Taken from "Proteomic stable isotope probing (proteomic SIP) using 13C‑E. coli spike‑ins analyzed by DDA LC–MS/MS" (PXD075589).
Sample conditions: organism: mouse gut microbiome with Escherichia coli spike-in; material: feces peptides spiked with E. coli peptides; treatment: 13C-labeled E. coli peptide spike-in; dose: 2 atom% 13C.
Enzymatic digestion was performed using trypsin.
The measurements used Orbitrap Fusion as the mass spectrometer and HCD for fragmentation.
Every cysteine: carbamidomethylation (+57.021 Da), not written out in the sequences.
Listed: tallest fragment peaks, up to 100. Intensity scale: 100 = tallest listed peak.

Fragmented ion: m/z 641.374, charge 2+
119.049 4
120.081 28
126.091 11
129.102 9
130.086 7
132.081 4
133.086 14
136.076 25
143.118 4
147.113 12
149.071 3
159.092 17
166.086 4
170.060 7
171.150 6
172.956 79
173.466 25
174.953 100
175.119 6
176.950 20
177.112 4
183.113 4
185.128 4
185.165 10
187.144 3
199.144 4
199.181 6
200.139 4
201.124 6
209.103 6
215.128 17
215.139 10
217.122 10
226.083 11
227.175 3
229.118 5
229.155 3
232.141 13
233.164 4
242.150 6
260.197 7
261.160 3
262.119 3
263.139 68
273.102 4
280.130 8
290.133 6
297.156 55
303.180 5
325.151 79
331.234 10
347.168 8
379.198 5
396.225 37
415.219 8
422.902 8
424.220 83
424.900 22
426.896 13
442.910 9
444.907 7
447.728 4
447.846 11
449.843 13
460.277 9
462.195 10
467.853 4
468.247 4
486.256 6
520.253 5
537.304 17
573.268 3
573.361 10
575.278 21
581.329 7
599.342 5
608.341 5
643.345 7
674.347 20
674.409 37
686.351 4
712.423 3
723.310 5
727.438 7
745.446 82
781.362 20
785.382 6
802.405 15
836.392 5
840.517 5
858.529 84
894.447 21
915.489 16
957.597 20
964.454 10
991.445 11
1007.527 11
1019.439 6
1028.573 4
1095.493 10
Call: (pyro)-QNVVLATIEALK
Reliability: confident
Also possible: none
Backbone bonds with an ion: 10 of 11 | Stretches of unproven order: Q1-N2
Assigned peaks:
147.11 → y1+
260.20 → y2+
331.23 → y3+
460.28 → y4+
573.36 → y5+
674.41 → y6+
745.45 → y7+
858.53 → y8+
957.60 → y9+
226.08 → b2+
325.15 → b3+
424.22 → b4+
537.30 → b5+
608.34 → b6+
129.10 → y1-H2O+
130.09 → y1-NH3+
727.44 → y7-H2O+
840.52 → y8-H2O+
297.16 → a3+
396.23 → a4+
415.22 → int ATIE
Apparently also in the isolation window: AHPDVFNILLQVLDDGR (3+), giving y1+ 175.12, b2+ 209.10, y2+ 232.14, y3+ 347.17, y4+ 462.20, b5+ 520.25, y5+ 575.28, y6+ 674.35, b7+ 781.36, y7+ 802.41, b8+ 894.45, y8+ 915.49, b9+ 1007.53, y9+ 1028.57